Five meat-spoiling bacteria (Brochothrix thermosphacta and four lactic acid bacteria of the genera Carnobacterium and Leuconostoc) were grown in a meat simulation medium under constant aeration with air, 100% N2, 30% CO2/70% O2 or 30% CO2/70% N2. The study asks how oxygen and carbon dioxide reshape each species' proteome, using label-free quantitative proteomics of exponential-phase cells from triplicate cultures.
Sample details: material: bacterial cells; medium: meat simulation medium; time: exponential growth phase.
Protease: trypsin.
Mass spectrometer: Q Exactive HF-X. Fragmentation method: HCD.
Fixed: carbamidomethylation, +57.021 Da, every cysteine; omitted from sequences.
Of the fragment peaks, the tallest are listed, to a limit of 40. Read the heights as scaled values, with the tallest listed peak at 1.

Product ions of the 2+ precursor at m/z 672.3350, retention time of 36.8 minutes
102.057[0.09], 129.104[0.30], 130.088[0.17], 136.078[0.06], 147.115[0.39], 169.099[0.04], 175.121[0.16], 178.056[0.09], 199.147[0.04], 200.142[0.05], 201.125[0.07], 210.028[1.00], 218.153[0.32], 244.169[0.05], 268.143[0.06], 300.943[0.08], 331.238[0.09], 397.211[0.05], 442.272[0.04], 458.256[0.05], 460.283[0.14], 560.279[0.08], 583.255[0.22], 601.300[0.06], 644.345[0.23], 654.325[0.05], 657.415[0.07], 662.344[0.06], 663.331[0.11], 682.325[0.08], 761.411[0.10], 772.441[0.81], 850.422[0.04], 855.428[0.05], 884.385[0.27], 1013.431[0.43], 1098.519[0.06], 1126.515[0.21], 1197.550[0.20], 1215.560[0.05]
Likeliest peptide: (pyro)-QRAEDVSDELAK
Estimated probability: 99%
PTMs: cyclisation to pyroglutamate on the N-terminus
Calculated monoisotopic mass: 1342.6365 Da
Cleavages seen: 7 of 11
Taxon: Carnobacterium maltaromaticum
Precursor neutral mass: 1342.655 Da
Annotation:
1013.431 → b(9)
147.115 → y(1)
218.153 → y(2)
129.104 → y(1)-H2O
884.385 → b(8)
583.255 → b(5)
1126.515 → b(10)
1197.550 → b(11)
130.088 → y(1)-NH3
460.283 → y(4)
663.331 → parent-H2O^2
761.411 → y(7)
331.238 → y(3)
102.057 → immonium E
682.325 → b(6)
201.125 → y(2)-NH3
1098.519 → a(10)
662.344 → y(6)
268.143 → b(2)
654.325 → a(6)
200.142 → y(2)-H2O
442.272 → y(4)-H2O